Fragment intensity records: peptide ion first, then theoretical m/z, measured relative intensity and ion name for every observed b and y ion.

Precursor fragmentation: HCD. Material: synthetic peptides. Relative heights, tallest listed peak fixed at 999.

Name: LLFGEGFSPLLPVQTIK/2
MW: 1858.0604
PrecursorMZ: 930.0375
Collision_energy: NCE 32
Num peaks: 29
147.1128 35 y1
227.1754 270 b2
260.1969 27 y2
361.2445 80 y3
374.2438 34 b3
431.2653 31 b4
489.3031 107 y4
504.8262 30 y9++
548.3422 11 y10++
560.3079 31 b5
588.3715 21 y5
617.3293 34 b6
650.3872 5 y12++
685.4243 999 y6
764.3978 24 b7
798.5084 158 y7
816.9534 4 y15++
851.4298 24 b8
911.5924 39 y8
948.4825 27 b9
1008.6452 607 y9
1061.5667 26 b10
1095.6772 383 y10
1174.6506 14 b11
1242.7456 85 y11
1299.7671 199 y12
1428.8097 33 y13
1485.8312 87 y14
1632.8995 32 y15

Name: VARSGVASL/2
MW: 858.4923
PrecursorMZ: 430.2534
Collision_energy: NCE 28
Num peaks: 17
132.1019 454 y1
171.1128 22 b2
219.1339 639 y2
236.1373 2 b5++
285.6715 13 b6++
290.1711 38 y3
321.1901 23 b7++
327.2139 31 b3
364.7061 61 b8++
389.2395 5 y4
414.2459 21 b4
471.2674 72 b5
570.3358 454 b6
641.3729 999 b7
689.3940 49 y7
728.4050 548 b8
760.4312 64 y8

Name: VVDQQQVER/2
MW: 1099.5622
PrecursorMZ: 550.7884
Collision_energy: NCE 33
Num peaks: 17
175.1190 88 y1
199.1441 235 b2
304.1616 95 y2
314.1711 52 b3
330.1772 5 y5++
394.2065 17 y6++
403.2299 76 y3
442.2296 14 b4
451.7200 25 y7++
501.2542 28 y8++
531.2885 134 y4
570.2882 10 b5
659.3471 187 y5
698.3468 11 b6
787.4057 184 y6
902.4326 999 y7
1001.5010 112 y8

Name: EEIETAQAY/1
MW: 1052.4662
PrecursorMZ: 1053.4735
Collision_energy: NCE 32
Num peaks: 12
182.0812 211 y1
253.1183 70 y2
259.0925 999 b2
372.1765 474 b3
381.1768 82 y3
452.2140 15 y4
501.2191 274 b4
553.2617 22 y5
602.2668 112 b5
673.3039 92 b6
801.3625 25 b7
872.3996 39 b8

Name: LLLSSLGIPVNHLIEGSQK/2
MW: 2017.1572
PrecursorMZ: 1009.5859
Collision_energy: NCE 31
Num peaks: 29
147.1128 38 y1
227.1754 261 b2
275.1714 21 y2
340.2595 87 b3
362.2034 26 y3
419.2249 67 y4
427.2915 36 b4
514.3235 72 b5
548.2675 100 y5
611.3329 108 y11++
627.4076 25 b6
661.3515 87 y6
684.4291 143 b7
696.3857 23 y13++
752.9277 18 y14++
774.4356 72 y7
797.5131 38 b8
839.9598 24 y16++
896.5018 33 y17++
911.4945 74 y8
1025.5375 78 y9
1124.6058 18 y10
1221.6586 999 y11
1334.7427 64 y12
1357.8202 22 b13
1391.7642 242 y13
1504.8481 49 y14
1591.8802 54 y15
1678.9122 53 y16

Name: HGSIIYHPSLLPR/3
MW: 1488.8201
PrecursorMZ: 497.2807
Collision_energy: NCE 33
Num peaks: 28
175.1190 36 y1
195.0876 122 b2
254.6475 2 b5++
272.1717 80 y2
282.1197 67 b3
341.7159 326 y6++
385.2558 65 y3
395.2037 110 b4
404.7086 106 b7++
410.2454 65 y7++
453.2350 7 b8++
491.7771 16 y8++
496.7511 22 b9++
498.3398 136 y4
508.2878 236 b5
548.3191 25 y9++
553.2931 12 b10++
585.3719 301 y5
604.8611 13 y10++
609.8351 9 b11++
648.3771 23 y11++
671.3511 432 b6
676.8879 77 y12++
682.4246 999 y6
808.4100 59 b7
819.4835 83 y7
982.5469 51 y8
1095.6310 14 y9